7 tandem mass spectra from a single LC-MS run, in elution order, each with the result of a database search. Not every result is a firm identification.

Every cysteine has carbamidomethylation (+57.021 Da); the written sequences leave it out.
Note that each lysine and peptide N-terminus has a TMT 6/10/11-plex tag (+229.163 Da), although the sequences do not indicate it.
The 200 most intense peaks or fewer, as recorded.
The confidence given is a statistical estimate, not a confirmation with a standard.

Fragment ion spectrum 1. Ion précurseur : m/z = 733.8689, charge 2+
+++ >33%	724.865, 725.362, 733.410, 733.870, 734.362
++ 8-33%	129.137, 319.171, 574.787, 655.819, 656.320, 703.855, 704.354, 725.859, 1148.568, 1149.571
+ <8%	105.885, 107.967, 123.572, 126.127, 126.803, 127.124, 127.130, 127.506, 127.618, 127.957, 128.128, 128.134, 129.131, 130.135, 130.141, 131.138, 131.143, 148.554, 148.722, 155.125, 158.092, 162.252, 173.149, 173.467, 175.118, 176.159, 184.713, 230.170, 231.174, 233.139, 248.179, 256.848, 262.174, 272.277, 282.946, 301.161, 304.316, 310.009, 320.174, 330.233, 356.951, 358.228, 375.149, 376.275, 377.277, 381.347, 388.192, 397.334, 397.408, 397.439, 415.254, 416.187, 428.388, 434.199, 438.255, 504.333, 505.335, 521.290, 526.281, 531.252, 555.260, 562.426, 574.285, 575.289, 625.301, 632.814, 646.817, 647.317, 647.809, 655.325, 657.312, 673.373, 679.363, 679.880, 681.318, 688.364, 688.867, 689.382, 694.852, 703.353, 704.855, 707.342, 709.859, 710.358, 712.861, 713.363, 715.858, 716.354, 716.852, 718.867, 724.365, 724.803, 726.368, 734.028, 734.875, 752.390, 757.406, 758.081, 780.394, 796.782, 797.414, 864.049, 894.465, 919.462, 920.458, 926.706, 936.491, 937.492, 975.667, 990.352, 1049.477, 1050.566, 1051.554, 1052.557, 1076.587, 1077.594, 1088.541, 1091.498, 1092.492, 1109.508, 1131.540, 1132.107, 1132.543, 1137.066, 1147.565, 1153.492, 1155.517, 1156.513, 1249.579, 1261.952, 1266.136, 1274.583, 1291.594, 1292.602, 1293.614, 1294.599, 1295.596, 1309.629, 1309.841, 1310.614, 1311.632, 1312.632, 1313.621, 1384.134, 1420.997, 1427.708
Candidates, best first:
#1 QYCVRPN[+0.9840]SGR (99%)
Modifications: deamidation on N7; Precursor mass error: -4.5 ppm; Matched intensity: 52%; Residues the ladder does not order: S8-G9
Assigned peaks:
reporter 126.127
reporter 127.124
reporter 127.130
reporter 128.128
reporter 128.134
reporter 129.131
reporter 129.137
reporter 130.135
reporter 130.141
reporter 131.138
reporter 131.143
y1-NH3 158.092
y1 175.118
cleaved tag 230.170
cleaved tag M+1 231.174
y3-H2O 301.161
y3 319.171
y3 M+1 320.174
a1 330.233
b1 358.228
y4-H2O 416.187
y4 434.199
b2 521.290
y5 531.252
y9++ 555.260
b7++ 574.787
b7++ M+1 575.289
b9++ 646.817
b9++ M+1 647.317
b3 681.318
precursor-H2O++ 724.865
precursor-NH3++ 725.362
precursor-NH3++ M+1 725.859
precursor++ 733.870
a4 752.390
b4 780.394
b5-NH3 919.462
b5-NH3 M+1 920.458
b5 936.491
b5 M+1 937.492
y9-H2O 1091.498
y9-NH3 1092.492
y9 1109.508
b7-NH3 1131.540
b7-NH3 M+1 1132.543
b7 1148.568
b7 M+1 1149.571

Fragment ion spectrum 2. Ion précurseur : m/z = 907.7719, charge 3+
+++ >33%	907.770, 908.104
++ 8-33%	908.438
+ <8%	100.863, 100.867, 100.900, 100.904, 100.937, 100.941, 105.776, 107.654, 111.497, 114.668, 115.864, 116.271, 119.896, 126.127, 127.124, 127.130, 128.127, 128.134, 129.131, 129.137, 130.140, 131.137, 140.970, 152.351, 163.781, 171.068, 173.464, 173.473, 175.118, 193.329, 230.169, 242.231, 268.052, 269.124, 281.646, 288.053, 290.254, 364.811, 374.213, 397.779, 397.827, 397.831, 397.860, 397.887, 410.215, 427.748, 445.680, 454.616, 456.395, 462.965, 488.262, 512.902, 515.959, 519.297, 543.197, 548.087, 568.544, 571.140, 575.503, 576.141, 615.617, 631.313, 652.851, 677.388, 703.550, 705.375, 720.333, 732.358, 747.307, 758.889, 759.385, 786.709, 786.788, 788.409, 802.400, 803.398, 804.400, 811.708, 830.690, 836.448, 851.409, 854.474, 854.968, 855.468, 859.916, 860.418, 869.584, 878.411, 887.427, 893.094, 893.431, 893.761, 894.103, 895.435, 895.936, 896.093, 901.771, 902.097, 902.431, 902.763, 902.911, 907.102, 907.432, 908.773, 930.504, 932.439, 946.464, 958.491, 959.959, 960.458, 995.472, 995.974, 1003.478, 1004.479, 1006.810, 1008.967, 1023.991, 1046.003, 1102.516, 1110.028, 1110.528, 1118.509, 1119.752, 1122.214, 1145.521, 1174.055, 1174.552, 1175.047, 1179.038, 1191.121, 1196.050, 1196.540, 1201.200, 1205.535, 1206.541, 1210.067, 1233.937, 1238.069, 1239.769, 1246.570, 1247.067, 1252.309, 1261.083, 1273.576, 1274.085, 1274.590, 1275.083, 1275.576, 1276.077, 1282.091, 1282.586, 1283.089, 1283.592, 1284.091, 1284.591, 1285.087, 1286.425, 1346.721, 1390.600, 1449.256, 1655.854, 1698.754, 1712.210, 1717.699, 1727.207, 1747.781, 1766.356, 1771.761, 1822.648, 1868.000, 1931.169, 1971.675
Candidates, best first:
#1 TTSWNRPTGTGQSDAEATQQ[+0.9840]AQR (70%)
#2 TTSWNRPTGTGQSDAEATQ[+0.9840]QAQR (25%)
Same sequence; the site is what is uncertain.
Assigned peaks for the first candidate:
reporter 126.127
reporter 127.124
reporter 127.130
reporter 128.127
reporter 128.134
reporter 129.131
reporter 129.137
reporter 130.140
reporter 131.137
y1 175.118
cleaved tag 230.169
y3 374.213
b6++ 488.262
b3 519.297
y5 631.313
b4 705.375
y6 732.358
b12++ 758.889
b12++ M+1 759.385
b13++ 802.400
y7 803.398
y7 M+1 804.400
b14-NH3++ 851.409
b14++ 859.916
b14++ M+1 860.418
b15++ 895.435
b15++ M+1 895.936
precursor-H2O+++ 901.771
precursor-NH3+++ 902.097
precursor-NH3+++ M+1 902.431
precursor-NH3+++ M+2 902.763
precursor+++ 907.770
precursor+++ M+1 908.104
precursor+++ M+2 908.438
precursor+++ M+3 908.773
y8 932.439
b6-NH3 958.491
b16++ 959.959
b16++ M+1 960.458
b17++ 995.472
b17++ M+1 995.974
y9 1003.478
y9 M+1 1004.479
y19++ 1008.967
b18++ 1046.003
b19++ 1110.028
b19++ M+1 1110.528
y10 1118.509
y21++ 1145.521
b20++ 1174.552
b20++ M+1 1175.047
y22++ 1196.050
y11 1205.535
y11 M+1 1206.541
b21++ 1210.067
b22++ 1274.085
b22++ M+1 1274.590
b22++ M+2 1275.083
b22++ M+3 1275.576

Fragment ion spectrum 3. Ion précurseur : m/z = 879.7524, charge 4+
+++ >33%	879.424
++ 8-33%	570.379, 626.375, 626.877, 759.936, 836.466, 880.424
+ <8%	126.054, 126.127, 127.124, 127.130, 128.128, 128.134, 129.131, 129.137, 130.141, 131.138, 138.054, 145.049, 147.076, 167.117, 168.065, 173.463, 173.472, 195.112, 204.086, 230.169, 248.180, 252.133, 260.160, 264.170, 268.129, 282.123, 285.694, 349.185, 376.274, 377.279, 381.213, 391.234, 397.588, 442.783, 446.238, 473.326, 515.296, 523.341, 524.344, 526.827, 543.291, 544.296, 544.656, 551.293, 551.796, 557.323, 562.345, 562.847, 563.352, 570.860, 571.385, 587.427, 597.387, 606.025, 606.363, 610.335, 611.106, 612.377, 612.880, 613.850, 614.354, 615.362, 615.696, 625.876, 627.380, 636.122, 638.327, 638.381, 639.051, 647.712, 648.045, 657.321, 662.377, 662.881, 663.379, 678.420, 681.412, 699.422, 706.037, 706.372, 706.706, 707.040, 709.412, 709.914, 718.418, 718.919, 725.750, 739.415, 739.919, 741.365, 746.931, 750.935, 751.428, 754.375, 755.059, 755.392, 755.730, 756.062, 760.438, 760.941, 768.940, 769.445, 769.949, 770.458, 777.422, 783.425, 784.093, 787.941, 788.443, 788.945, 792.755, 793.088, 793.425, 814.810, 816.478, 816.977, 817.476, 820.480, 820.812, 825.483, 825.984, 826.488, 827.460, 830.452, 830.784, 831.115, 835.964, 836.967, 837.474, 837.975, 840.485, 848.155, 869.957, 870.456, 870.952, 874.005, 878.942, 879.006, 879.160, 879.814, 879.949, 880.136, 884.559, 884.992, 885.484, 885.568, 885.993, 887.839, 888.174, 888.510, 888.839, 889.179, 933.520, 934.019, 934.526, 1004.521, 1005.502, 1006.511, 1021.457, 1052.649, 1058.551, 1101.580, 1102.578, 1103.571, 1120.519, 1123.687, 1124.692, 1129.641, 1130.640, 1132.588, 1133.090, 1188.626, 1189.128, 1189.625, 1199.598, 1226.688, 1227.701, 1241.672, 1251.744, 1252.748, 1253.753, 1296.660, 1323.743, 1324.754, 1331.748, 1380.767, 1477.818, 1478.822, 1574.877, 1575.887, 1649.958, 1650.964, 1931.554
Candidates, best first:
#1 KPAEPAAQPSTLPPPPPGPPPVYAEPPK isolated at M+1 (99%)
Modifications: only the fixed ones; Matched intensity: 47%; Residues the ladder does not order: P2-E4, P5-A6, P9-S10, P21-V22, Y23-A24
Assigned peaks:
reporter 126.127
reporter 127.124
reporter 127.130
reporter 128.128
reporter 128.134
reporter 129.131
reporter 129.137
reporter 130.141
reporter 131.138
internal PP-CO 167.117
internal PP 195.112
cleaved tag 230.169
internal PPG 252.133
y3++ 285.694
internal PPPG 349.185
y1 376.274
y1 M+1 377.279
internal PPPV 391.234
b4++ 442.783
internal PPPPG 446.238
y2 473.326
b6++ 526.827
internal PPPPPG 543.291
internal PPPPPG M+1 544.296
b7++ 562.345
b7++ M+1 562.847
b7++ M+2 563.352
y3 570.379
y3 M+1 571.385
b1 587.427
y9++ 613.850
y9++ M+1 614.354
b8++ 626.375
b8++ M+1 626.877
b8++ M+2 627.380
internal PPVYAE 657.321
y10++ 662.377
y10++ M+1 662.881
y10++ M+2 663.379
y4-H2O 681.412
y4 699.422
b10-H2O++ 709.412
b10-H2O++ M+1 709.914
b10++ 718.418
b10++ M+1 718.919
y12++ 739.415
y12++ M+1 739.919
b11-H2O++ 759.936
b11-H2O++ M+1 760.438
b11-H2O++ M+2 760.941
b11++ 768.940
b11++ M+1 769.445
b11++ M+2 769.949
y13++ 787.941
y13++ M+1 788.443
y13++ M+2 788.945
b12-H2O++ 816.478
b12-H2O++ M+1 816.977
b12-H2O++ M+2 817.476
b12++ 825.483
b12++ M+1 825.984
b12++ M+2 826.488
y14-H2O++ 827.460
y14++ 836.466
y14++ M+1 836.967
y14++ M+2 837.474
y14++ M+3 837.975
b13++ 874.005
b4 884.559
y15++ 884.992
b4 M+1 885.568
y6 933.520
y6 M+1 934.526
b6 1052.649
b7 1123.687
b7 M+1 1124.692
y8 1129.641
y8 M+1 1130.640
y9 1226.688
y9 M+1 1227.701
b8 1251.744
b8 M+1 1252.748
b8 M+2 1253.753
y10 1323.743
y10 M+1 1324.754
y11 1380.767
y12 1477.818
y12 M+1 1478.822
y13 1574.877
y13 M+1 1575.887
b12 1649.958
b12 M+1 1650.964

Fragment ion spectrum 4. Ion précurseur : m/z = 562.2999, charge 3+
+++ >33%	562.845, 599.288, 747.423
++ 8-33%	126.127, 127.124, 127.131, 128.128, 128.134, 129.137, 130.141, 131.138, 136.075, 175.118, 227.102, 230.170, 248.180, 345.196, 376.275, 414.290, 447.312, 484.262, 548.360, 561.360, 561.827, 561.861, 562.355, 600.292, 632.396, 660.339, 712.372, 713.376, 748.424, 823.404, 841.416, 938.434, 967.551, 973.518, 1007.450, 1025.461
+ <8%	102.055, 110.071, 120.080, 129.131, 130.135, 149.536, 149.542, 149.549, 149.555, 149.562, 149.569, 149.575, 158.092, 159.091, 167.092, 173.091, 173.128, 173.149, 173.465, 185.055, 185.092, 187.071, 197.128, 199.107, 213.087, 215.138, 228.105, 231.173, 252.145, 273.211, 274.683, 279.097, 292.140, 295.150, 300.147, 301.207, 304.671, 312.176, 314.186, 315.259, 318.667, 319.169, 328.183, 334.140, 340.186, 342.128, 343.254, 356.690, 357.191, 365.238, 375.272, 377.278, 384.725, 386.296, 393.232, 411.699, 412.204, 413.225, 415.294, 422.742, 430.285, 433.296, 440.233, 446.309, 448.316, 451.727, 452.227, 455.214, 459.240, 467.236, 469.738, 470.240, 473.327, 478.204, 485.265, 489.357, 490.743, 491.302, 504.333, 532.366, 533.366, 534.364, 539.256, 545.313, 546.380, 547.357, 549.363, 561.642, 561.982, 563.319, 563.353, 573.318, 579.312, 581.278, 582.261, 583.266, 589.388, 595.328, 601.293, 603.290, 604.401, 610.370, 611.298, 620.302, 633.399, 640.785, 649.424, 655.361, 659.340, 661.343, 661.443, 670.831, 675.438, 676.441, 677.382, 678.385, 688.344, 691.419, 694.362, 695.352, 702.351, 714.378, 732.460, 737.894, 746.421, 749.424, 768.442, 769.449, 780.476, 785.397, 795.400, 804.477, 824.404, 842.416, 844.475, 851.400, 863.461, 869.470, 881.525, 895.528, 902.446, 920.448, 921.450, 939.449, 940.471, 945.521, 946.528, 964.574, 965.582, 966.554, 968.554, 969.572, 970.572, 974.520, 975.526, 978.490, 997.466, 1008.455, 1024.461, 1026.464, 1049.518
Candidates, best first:
#1 ALFADPEIN[+0.9840]ATHR (99%)
Modifications: deamidation on N9; Precursor mass error: -0.3 ppm; Matched intensity: 49%; Residues the ladder does not order: F3-A4
Assigned peaks:
imm(E) 102.055
imm(H) 110.071
imm(F) 120.080
reporter 126.127
reporter 127.124
reporter 127.131
reporter 128.128
reporter 128.134
reporter 129.131
reporter 129.137
reporter 130.135
reporter 130.141
reporter 131.138
y1-NH3 158.092
internal AT 173.091
y1 175.118
internal DP-CO 185.092
internal AD 187.071
internal PE-CO 199.107
internal DP 213.087
internal PE 227.102
internal PE M+1 228.105
cleaved tag 230.170
cleaved tag M+1 231.173
a1 273.211
y2-NH3 295.150
y5++ 300.147
b1 301.207
y2 312.176
internal FAD 334.140
internal PEI 340.186
internal DPE 342.128
y6++ 356.690
y6++ M+1 357.191
a2 386.296
y3 413.225
b2 414.290
b2 M+1 415.294
internal DPEI 455.214
y4-NH3 467.236
y8++ 469.738
y8++ M+1 470.240
y4 484.262
y4 M+1 485.265
a3 533.366
y5-H2O 581.278
y5-NH3 582.261
y5-NH3 M+1 583.266
y5 599.288
y5 M+1 600.292
y5 M+2 601.293
a4 604.401
b4 632.396
b4 M+1 633.399
y6-H2O 694.362
y6-NH3 695.352
y6 712.372
y6 M+1 713.376
y6 M+2 714.378
b5 747.423
b5 M+1 748.424
b5 M+2 749.424
y7-H2O 823.404
y7-H2O M+1 824.404
y7 841.416
y7 M+1 842.416
b6 844.475
y8-H2O 920.448
a7 945.521
a7 M+1 946.528
b7 973.518
b7 M+1 974.520
b7 M+2 975.526

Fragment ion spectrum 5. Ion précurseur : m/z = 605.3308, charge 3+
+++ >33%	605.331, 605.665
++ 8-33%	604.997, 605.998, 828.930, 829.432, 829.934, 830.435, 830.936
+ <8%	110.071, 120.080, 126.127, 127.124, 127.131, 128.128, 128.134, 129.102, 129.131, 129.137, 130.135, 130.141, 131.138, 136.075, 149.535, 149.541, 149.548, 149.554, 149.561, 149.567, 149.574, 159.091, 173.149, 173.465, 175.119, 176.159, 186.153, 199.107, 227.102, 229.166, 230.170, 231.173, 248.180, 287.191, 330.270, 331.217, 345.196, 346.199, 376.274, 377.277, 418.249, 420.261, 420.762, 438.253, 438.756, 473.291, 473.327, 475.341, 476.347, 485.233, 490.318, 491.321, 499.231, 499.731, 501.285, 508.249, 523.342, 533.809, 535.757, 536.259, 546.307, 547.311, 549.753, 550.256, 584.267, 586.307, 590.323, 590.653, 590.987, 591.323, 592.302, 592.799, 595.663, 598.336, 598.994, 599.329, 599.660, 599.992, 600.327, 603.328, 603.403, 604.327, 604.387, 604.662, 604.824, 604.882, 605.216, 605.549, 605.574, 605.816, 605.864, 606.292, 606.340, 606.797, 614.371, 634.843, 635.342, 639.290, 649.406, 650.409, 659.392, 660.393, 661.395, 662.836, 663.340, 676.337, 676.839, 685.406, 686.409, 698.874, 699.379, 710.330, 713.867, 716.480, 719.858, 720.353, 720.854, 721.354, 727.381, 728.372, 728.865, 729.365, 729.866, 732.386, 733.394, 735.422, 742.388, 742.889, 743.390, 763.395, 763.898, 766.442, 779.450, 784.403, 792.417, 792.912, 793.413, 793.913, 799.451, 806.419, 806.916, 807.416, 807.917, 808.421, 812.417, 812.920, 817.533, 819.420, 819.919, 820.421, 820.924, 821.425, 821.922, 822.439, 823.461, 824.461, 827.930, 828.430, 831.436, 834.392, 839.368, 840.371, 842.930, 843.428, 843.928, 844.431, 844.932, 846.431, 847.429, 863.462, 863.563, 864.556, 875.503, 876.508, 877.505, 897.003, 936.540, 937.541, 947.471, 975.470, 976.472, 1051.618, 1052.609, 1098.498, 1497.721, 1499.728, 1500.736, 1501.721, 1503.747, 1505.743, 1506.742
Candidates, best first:
#1 TSQWNETIINK with a sodium ion in place of a proton (+21.982 Da); the site is not settled (75%)
#2 other (25%)
Assigned peaks:
reporter 126.127
reporter 127.124
reporter 127.131
reporter 128.128
reporter 128.134
reporter 129.131
reporter 129.137
reporter 130.135
reporter 130.141
reporter 131.138
imm(W) 159.091
cleaved tag 230.170
cleaved tag M+1 231.173
b1 331.217
y1 376.274
y1 M+1 377.277
b2 418.249
y2-NH3 473.291
y2 490.318
y2 M+1 491.321
b3 546.307
b3 M+1 547.311
precursor-H2O+++ 599.329
precursor-H2O+++ M+1 599.660
precursor-H2O+++ M+2 599.992
precursor-H2O+++ M+3 600.327
y3 603.403
precursor+++ 605.331
precursor+++ M+1 605.665
precursor+++ M+2 605.998
y8++ 634.843
y8++ M+1 635.342
y9++ 698.874
y9++ M+1 699.379
y4 716.480
b4 732.386
y10++ 742.388
y10++ M+1 742.889
y10++ M+2 743.390
y5 817.533
b5 846.431
b5 M+1 847.429
b7 1098.498

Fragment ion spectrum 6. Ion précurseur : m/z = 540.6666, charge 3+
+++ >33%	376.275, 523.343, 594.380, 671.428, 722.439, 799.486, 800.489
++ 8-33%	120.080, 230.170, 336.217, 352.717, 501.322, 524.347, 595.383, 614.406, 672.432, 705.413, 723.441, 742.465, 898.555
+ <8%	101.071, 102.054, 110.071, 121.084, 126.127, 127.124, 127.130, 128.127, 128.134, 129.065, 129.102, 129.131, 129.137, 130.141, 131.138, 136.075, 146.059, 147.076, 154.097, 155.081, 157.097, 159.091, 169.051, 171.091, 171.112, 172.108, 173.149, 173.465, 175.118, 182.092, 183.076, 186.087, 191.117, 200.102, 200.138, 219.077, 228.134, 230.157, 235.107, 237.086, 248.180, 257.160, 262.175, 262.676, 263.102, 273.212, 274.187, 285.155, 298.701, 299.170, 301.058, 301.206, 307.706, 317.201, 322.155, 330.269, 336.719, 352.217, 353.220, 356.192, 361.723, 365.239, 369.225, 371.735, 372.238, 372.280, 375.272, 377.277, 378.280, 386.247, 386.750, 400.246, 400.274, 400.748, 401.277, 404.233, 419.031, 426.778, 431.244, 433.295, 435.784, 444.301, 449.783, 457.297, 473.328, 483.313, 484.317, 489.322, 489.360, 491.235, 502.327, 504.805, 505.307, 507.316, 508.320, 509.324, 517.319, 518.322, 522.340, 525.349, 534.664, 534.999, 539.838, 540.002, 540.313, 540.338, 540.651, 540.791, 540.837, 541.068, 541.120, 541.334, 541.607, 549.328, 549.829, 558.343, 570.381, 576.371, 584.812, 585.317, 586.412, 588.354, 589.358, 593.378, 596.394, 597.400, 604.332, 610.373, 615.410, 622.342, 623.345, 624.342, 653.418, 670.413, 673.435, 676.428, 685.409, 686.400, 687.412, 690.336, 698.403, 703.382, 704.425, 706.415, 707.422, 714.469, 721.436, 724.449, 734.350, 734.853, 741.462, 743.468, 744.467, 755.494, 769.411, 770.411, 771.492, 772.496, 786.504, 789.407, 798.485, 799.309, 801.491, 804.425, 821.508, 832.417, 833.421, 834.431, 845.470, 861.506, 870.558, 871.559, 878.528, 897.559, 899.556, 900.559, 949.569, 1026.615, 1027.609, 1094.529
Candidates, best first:
#1 AVTLGAGVQAFK (99%)
Modifications: only the fixed ones; Precursor mass error: -2.0 ppm; Matched intensity: 77%; Residues the ladder does not order: none
Assigned peaks:
imm(Q) 101.071
imm(F) 120.080
imm(F) M+1 121.084
reporter 126.127
reporter 127.124
reporter 127.130
reporter 128.127
reporter 128.134
internal GA 129.065
internal GV-CO 129.102
reporter 129.131
reporter 129.137
reporter 130.141
reporter 131.138
internal GV 157.097
internal LG 171.112
internal QA-CO 172.108
internal GAG 186.087
internal QA 200.102
internal VQ-CO 200.138
internal VQ 228.134
cleaved tag 230.170
y2++ 262.175
y2++ M+1 262.676
a1 273.212
internal GVQ 285.155
internal VQA 299.170
b1 301.206
internal AGVQ 356.192
y4++ 361.723
a2 372.280
y1 376.275
y1 M+1 377.277
y1 M+2 378.280
b2 400.274
b2 M+1 401.277
a3 473.328
b3-H2O 483.313
b3-H2O M+1 484.317
b3 501.322
b3 M+1 502.327
y2 523.343
y2 M+1 524.347
y2 M+2 525.349
precursor-H2O+++ 534.664
precursor-H2O+++ M+1 534.999
y3-H2O 576.371
a4 586.412
y3 594.380
y3 M+1 595.383
b4-H2O 596.394
b4-H2O M+1 597.400
b4 614.406
b4 M+1 615.410
b5-H2O 653.418
b5 671.428
b5 M+1 672.432
b5 M+2 673.435
y4-H2O 704.425
y4-NH3 705.413
y4-NH3 M+1 706.415
y4-NH3 M+2 707.422
a6 714.469
y4 722.439
y4 M+1 723.441
y4 M+2 724.449
b6 742.465
b6 M+1 743.468
b6 M+2 744.467
a7 771.492
a7 M+1 772.496
b7 799.486
b7 M+1 800.489
b7 M+2 801.491
y5 821.508
y6-NH3 861.506
a8 870.558
a8 M+1 871.559
y6 878.528
b8 898.555
b8 M+1 899.556
b8 M+2 900.559
y7 949.569
b9 1026.615
b9 M+1 1027.609

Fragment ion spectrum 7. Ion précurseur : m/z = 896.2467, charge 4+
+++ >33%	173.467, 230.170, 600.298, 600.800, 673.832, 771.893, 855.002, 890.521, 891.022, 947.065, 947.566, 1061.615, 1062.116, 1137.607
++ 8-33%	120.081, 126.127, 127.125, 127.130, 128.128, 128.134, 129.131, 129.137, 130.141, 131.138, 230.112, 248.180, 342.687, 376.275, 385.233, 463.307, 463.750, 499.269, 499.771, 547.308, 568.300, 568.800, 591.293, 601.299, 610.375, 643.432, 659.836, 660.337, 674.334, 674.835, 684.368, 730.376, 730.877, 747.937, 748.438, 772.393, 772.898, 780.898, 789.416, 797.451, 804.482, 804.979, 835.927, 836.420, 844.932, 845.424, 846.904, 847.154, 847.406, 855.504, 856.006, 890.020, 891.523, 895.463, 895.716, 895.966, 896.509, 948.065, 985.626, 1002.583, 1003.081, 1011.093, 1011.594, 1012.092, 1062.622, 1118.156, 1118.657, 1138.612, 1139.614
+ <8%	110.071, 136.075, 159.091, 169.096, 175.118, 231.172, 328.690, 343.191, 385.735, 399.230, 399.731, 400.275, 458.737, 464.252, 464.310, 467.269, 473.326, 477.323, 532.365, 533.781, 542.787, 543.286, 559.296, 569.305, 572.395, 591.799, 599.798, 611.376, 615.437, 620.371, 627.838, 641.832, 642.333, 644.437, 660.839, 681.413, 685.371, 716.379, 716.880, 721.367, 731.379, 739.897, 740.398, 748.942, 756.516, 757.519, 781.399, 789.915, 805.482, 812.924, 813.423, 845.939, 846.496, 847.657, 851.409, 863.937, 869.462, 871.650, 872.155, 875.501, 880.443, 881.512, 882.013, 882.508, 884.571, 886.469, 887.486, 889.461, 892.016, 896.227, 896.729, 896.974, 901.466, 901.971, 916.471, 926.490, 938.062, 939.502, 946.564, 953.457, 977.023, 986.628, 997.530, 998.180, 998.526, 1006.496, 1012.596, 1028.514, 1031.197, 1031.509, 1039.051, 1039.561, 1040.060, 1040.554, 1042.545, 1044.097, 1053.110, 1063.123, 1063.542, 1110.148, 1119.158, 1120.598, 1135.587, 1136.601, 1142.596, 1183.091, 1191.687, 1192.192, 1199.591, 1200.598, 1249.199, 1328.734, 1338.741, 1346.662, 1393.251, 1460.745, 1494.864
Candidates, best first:
#1 GIM[+15.9949]HIEASDFLTQIATLKPTGSNAFSK isolated at M+1 (99%)
Modifications: oxidation on M3; Matched intensity: 74%; Residues the ladder does not order: G1-I2, P19-T20, G21-N23
Assigned peaks:
imm(H) 110.071
imm(F) 120.081
reporter 126.127
reporter 127.125
reporter 127.130
reporter 128.128
reporter 128.134
reporter 129.131
reporter 129.137
reporter 130.141
reporter 131.138
internal TQ 230.112
cleaved tag 230.170
cleaved tag M+1 231.172
b4++ 342.687
b4++ M+1 343.191
y1 376.275
b5++ 399.230
b5++ M+1 399.731
b2 400.275
y2 463.307
b6++ 463.750
b6++ M+1 464.252
y2 M+1 464.310
b7++ 499.269
b7++ M+1 499.771
b8-H2O++ 533.781
b8++ 542.787
b8++ M+1 543.286
b3 547.308
internal TLK 572.395
b9-H2O++ 591.293
b9-H2O++ M+1 591.799
b9++ 600.298
b9++ M+1 600.800
b9++ M+2 601.299
y3 610.375
y3 M+1 611.376
b4-CH4SO 620.371
internal ATLK 643.432
internal ATLK M+1 644.437
b10++ 673.832
b10++ M+1 674.334
b10++ M+2 674.835
y4 681.413
b4 684.368
b4 M+1 685.371
b11-H2O++ 721.367
b11++ 730.376
b11++ M+1 730.877
b11++ M+2 731.379
y10++ 747.937
y10++ M+1 748.438
y10++ M+2 748.942
b12-H2O++ 771.893
b12-H2O++ M+1 772.393
b12-H2O++ M+2 772.898
b12++ 780.898
b12++ M+1 781.399
b5 797.451
y11++ 804.482
y11++ M+1 804.979
y11++ M+2 805.482
b13-H2O++ 835.927
b13++ 844.932
y12-NH3++ 846.496
y12++ 855.002
y12++ M+1 855.504
y12++ M+2 856.006
y13-H2O++ 881.512
y13-NH3++ 882.013
y13-NH3++ M+1 882.508
y13++ 890.521
y13++ M+1 891.022
y13++ M+2 891.523
b14++ 901.466
b14++ M+1 901.971
b6 926.490
y14-H2O++ 938.062
y7 939.502
y14++ 947.065
y14++ M+1 947.566
y14++ M+2 948.065
b7 997.530
b7 M+1 998.526
y15-NH3++ 1002.583
y15-NH3++ M+1 1003.081
y15++ 1011.093
y15++ M+1 1011.594
y15++ M+2 1012.092
y15++ M+3 1012.596
y16-NH3++ 1053.110
y16++ 1061.615
y16++ M+1 1062.116
y16++ M+2 1062.622
y16++ M+3 1063.123
y17++ 1118.156
y17++ M+1 1118.657
y17++ M+2 1119.158
b9-CH4SO 1135.587
y9 1137.607
y9 M+1 1138.612
y9 M+2 1139.614
y18++ 1191.687
y18++ M+1 1192.192
b9 1199.591
b9 M+1 1200.598
y19++ 1249.199
b10 1346.662
y10 1494.864

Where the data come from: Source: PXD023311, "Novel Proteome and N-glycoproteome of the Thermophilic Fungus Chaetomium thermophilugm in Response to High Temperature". Source organism: Thermochaetoides thermophila. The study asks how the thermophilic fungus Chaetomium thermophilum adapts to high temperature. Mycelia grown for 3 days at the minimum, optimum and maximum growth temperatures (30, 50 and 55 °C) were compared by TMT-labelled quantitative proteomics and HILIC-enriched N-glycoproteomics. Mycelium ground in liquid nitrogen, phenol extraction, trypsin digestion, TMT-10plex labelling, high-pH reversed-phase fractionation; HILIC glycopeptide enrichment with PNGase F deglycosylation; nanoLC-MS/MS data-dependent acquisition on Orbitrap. Protein cleavage by trypsin. Mass spectrometer: Q Exactive Plus. Fragmentation method: HCD.